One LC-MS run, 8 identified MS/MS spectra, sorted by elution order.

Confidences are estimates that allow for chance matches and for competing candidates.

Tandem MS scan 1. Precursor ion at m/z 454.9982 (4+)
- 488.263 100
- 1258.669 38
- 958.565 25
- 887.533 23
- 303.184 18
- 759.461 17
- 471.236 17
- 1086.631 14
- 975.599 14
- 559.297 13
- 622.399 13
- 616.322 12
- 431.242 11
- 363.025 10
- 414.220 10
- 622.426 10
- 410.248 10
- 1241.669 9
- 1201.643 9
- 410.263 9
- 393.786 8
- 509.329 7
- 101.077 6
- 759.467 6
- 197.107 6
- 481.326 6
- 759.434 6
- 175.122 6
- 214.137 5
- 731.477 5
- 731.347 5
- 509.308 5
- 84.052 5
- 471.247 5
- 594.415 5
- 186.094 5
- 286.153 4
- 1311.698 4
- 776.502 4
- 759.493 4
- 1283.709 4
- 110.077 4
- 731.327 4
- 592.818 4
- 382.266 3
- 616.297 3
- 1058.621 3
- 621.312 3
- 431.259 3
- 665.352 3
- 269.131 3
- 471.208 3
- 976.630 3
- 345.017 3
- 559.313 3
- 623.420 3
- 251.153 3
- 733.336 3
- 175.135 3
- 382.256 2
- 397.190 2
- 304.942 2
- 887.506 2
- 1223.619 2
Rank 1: GRPVVLHQAQDGAGQQR
ID confidence: 99%
Competing matches: none
Modified residues: none; Molecular formula: C75H125N29O24; Mass error: +10.1 ppm
Matched peaks: 488.263 (y4), 1258.669 (b12), 958.565 (b9), 887.533 (b8), 303.184 (y2), 759.461 (b7), 471.236 (y4-NH3), 1086.631 (b10), 559.297 (y5), 622.399 (b6), 616.322 (y6), 431.242 (y3), 414.220 (y3-NH3), 410.248 (b4), 1241.669 (b12-NH3), 1201.643 (b11), 509.329 (b5), 197.107 (b2-NH3), 481.326 (a5), 175.122 (y1), 214.137 (b2), 731.477 (a7), 731.347 (y7), 594.415 (a6), 286.153 (y2-NH3), 1311.698 (b13-H2O), 592.818 (b11-NH3²⁺), 1058.621 (a10), 621.312 (b12-NH3²⁺), 665.352 (b13²⁺), 251.153 (internal LH), 382.256 (a4)

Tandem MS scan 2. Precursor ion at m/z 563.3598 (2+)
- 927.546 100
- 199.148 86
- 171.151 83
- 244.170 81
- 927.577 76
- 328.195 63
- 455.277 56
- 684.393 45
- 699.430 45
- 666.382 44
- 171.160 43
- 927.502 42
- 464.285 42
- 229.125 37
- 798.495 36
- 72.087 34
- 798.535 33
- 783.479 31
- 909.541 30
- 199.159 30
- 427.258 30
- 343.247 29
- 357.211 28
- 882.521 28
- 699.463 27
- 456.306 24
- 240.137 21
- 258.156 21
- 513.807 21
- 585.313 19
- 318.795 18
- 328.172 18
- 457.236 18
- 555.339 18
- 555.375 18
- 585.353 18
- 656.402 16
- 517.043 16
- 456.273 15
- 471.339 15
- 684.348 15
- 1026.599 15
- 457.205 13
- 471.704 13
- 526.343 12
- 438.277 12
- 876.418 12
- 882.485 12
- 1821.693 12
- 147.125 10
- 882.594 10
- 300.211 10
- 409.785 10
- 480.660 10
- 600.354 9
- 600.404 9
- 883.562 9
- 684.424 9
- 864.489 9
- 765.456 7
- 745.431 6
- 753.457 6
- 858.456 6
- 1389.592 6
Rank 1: VVEVVEKVPK
ID confidence: 99%
Competing matches: none
Modified residues: none; Molecular formula: C52H92N12O15; Mass error: +21.8 ppm
Matched peaks: 927.546 (y8), 199.148 (b2), 171.151 (a2), 244.170 (y2), 328.195 (b3), 455.277 (y8-H2O²⁺), 699.430 (y6), 464.285 (y8²⁺), 229.125 (internal VE), 798.495 (y7), 783.479 (b7), 909.541 (y8-H2O), 427.258 (b4), 343.247 (y3), 357.211 (internal VEK), 882.521 (b8), 513.807 (y9²⁺), 457.236 (internal EVVE), 471.339 (y4), 1026.599 (y9), 526.343 (b5), 600.354 (y5), 864.489 (b8-H2O), 765.456 (b7-H2O)

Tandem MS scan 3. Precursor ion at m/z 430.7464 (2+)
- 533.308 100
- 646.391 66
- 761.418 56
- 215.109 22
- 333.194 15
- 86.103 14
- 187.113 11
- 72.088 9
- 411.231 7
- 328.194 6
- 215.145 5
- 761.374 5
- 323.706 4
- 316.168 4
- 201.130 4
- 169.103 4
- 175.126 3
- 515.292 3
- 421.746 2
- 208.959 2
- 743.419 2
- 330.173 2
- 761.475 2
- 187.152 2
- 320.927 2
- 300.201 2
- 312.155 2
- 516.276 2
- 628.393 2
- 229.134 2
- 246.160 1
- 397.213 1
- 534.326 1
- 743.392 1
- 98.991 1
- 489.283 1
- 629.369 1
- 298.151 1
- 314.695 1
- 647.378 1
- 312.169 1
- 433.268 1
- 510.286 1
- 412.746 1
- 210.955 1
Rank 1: VDITVSAR
ID confidence: 99%
Competing matches: none
Modified residues: none; Molecular formula: C36H65N11O13; Mass error: +2.2 ppm
Matched peaks: 533.308 (y5), 646.391 (y6), 761.418 (y7), 215.109 (b2), 333.194 (y3), 187.113 (a2), 411.231 (b4-H2O), 328.194 (b3), 215.145 (internal IT), 323.706 (y6²⁺), 316.168 (y3-NH3), 201.130 (internal TV), 175.126 (y1), 515.292 (y5-H2O), 421.746 (precursor-H2O²⁺), 330.173 (internal DIT), 187.152 (internal IT-CO), 300.201 (a3), 516.276 (y5-NH3), 628.393 (y6-H2O), 229.134 (y2-NH3), 246.160 (y2), 743.392 (y7-H2O), 629.369 (y6-NH3), 314.695 (y6-H2O²⁺), 510.286 (b5-H2O)

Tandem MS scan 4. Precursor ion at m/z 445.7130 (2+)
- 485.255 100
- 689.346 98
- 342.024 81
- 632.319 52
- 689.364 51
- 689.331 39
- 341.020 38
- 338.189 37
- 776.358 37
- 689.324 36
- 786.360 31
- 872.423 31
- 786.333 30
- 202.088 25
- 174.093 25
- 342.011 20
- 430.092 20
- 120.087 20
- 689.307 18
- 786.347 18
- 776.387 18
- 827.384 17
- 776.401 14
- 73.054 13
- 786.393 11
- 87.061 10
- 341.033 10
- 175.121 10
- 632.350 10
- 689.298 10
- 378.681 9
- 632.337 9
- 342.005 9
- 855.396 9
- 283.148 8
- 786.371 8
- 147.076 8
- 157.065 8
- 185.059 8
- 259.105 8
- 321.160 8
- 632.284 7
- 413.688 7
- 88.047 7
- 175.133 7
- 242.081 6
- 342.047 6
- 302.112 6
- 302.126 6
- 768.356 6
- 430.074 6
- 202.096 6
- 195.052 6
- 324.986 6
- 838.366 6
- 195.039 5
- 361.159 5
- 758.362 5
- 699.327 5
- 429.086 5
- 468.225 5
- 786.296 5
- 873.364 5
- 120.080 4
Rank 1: NSGFFYR
ID confidence: 99%
Competing matches: none
Modified residues: none; Molecular formula: C42H55N11O11; Mass error: +3.6 ppm
Matched peaks: 485.255 (y3), 689.346 (y5), 632.319 (y4), 338.189 (y2), 202.088 (b2), 174.093 (a2), 776.387 (y6), 175.121 (y1), 185.059 (b2-NH3), 259.105 (b3), 321.160 (y2-NH3), 242.081 (b3-NH3), 758.362 (y6-H2O), 468.225 (y3-NH3), 120.080 (Imm-F)

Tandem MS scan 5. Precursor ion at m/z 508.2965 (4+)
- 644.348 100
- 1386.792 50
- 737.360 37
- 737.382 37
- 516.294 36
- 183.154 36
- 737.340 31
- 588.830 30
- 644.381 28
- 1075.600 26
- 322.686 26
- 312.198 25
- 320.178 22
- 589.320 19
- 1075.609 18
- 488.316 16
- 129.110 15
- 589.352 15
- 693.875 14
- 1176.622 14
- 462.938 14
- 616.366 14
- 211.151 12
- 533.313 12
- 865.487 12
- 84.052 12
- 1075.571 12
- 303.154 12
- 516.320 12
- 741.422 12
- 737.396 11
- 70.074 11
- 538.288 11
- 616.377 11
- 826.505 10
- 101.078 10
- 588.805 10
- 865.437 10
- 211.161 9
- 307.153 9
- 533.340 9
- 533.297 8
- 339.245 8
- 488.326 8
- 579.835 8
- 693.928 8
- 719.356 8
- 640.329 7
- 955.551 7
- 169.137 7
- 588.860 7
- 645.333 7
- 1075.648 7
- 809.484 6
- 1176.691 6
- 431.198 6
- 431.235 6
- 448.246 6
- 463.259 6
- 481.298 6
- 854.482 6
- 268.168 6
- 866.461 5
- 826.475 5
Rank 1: YRPVQPITPIKPGYLC[Carbamidomethyl]K
ID confidence: 99%
Competing matches: none
Modified residues: carbamidomethylation on C16; Molecular formula: C95H152N24O23S; Mass error: +19.0 ppm
Matched peaks: 644.348 (b5), 1386.792 (y12), 737.360 (y6), 516.294 (b4), 588.830 (y10²⁺), 1075.600 (y9), 322.686 (b5²⁺), 312.198 (internal PIT), 320.178 (b2), 693.875 (y12²⁺), 1176.622 (y10), 462.938 (y12³⁺), 616.366 (a5), 303.154 (b2-NH3), 741.422 (b6), 538.288 (y9²⁺), 826.505 (a7), 865.437 (y7), 307.153 (y2), 339.245 (internal PIK), 579.835 (y10-H2O²⁺), 640.329 (y5), 955.551 (b8), 431.235 (internal PGYL), 854.482 (b7)

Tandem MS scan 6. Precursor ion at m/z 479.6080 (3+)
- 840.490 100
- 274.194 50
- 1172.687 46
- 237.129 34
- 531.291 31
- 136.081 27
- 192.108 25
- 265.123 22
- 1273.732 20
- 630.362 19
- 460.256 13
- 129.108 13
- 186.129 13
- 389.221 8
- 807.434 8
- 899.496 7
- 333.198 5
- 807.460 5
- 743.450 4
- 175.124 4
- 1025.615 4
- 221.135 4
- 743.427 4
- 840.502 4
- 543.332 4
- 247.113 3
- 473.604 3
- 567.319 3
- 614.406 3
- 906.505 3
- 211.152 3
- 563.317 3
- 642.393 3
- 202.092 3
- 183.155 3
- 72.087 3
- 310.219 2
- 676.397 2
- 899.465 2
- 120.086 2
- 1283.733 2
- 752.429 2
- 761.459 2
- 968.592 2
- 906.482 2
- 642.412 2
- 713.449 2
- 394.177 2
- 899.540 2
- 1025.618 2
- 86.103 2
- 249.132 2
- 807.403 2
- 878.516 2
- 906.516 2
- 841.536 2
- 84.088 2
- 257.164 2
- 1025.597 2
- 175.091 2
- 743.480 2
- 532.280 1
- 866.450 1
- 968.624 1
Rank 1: YTFGKPLVAADVR
ID confidence: 99%
Competing matches: none
Modified residues: none; Molecular formula: C67H105N17O18; Mass error: +13.8 ppm
Matched peaks: 840.490 (y8), 274.194 (y2), 1172.687 (y11), 237.129 (a2), 531.291 (y5), 136.081 (a1), 265.123 (b2), 1273.732 (y12), 630.362 (y6), 460.256 (y4), 186.129 (internal GK), 389.221 (y3), 807.434 (b7), 333.198 (internal FGK), 743.450 (y7), 175.124 (y1), 1025.615 (y10), 247.113 (b2-H2O), 473.604 (precursor-H2O³⁺), 567.319 (internal PLVAAD), 906.505 (b8), 310.219 (internal PLV), 968.592 (y9), 394.177 (b3-H2O), 878.516 (a8), 257.164 (y2-NH3)

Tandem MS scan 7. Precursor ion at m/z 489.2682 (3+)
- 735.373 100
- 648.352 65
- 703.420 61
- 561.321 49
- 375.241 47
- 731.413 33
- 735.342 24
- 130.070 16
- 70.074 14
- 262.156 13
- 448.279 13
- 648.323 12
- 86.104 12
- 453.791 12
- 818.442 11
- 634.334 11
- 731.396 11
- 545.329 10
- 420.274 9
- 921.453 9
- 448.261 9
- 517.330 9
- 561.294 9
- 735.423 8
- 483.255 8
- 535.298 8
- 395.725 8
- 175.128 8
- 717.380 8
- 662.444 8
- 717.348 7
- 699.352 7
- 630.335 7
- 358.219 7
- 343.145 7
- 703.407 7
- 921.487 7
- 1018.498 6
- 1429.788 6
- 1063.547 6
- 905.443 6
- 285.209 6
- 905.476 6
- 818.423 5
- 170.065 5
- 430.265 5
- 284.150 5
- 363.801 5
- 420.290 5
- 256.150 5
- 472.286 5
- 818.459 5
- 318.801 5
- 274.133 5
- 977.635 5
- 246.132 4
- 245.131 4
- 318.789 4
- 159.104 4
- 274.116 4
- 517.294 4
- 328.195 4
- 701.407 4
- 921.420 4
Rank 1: RKYPWSSWLSR
ID confidence: 99%
Competing matches: none
Modified residues: none; Molecular formula: C69H100N20O16; Mass error: +13.7 ppm
Matched peaks: 735.373 (y6), 648.352 (y5), 561.321 (y4), 375.241 (y3), 262.156 (y2), 731.396 (b5), 545.329 (b4), 420.274 (a3), 921.453 (y7), 448.261 (b3), 517.330 (a4), 483.255 (precursor-H2O³⁺), 717.380 (y6-H2O), 630.335 (y5-H2O), 358.219 (y3-NH3), 703.407 (a5), 1018.498 (y8), 285.209 (b2), 905.476 (b7), 818.423 (b6), 430.265 (b3-H2O), 245.131 (y2-NH3), 274.116 (internal WS)

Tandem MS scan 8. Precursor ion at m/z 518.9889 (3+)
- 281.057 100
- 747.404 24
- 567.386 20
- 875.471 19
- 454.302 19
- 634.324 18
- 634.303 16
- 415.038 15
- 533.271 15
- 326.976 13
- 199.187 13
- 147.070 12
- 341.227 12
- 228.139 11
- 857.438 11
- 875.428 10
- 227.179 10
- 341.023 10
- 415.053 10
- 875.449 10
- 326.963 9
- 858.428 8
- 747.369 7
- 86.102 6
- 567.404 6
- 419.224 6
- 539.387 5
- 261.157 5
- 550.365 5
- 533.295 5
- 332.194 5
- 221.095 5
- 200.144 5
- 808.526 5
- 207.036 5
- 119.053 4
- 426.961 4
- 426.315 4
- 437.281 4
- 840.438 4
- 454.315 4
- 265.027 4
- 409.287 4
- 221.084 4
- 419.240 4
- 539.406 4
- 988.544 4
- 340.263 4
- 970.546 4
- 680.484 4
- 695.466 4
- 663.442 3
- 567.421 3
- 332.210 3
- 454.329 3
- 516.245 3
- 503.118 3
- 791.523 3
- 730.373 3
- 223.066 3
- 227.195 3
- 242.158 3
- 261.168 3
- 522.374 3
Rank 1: IILNILQLTNSAGGK
ID confidence: 99%
Competing matches: none
Modified residues: none; Molecular formula: C69H123N19O21; Mass error: +19.8 ppm
Matched peaks: 747.404 (y8), 567.386 (b5), 454.302 (b4), 634.324 (y7), 533.271 (y6), 199.187 (a2), 857.438 (y9-H2O), 227.179 (b2), 875.449 (y9), 858.428 (y9-NH3), 419.224 (y5), 539.387 (a5), 261.157 (y3), 550.365 (b5-NH3), 332.194 (y4), 808.526 (b7), 426.315 (a4), 437.281 (b4-NH3), 988.544 (y10), 340.263 (b3), 970.546 (y10-H2O), 680.484 (b6), 663.442 (b6-NH3), 516.245 (y6-NH3), 791.523 (b7-NH3), 730.373 (y8-NH3)

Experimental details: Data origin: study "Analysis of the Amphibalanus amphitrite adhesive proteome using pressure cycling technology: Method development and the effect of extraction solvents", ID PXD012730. Species of origin: Amphibalanus amphitrite. The study develops a pressure cycling technology workflow for extracting and digesting proteins from acorn barnacle adhesive (gummy glue) for proteomics. It compares several extraction solvents under pressure (100% or 30% hexafluoroisopropanol, 8 M urea, 60% methanol and combinations), each in triplicate. The sample: material: adhesive (gummy glue). The protein sample was treated with trypsin for digestion. The spectra were recorded on TripleTOF 5600.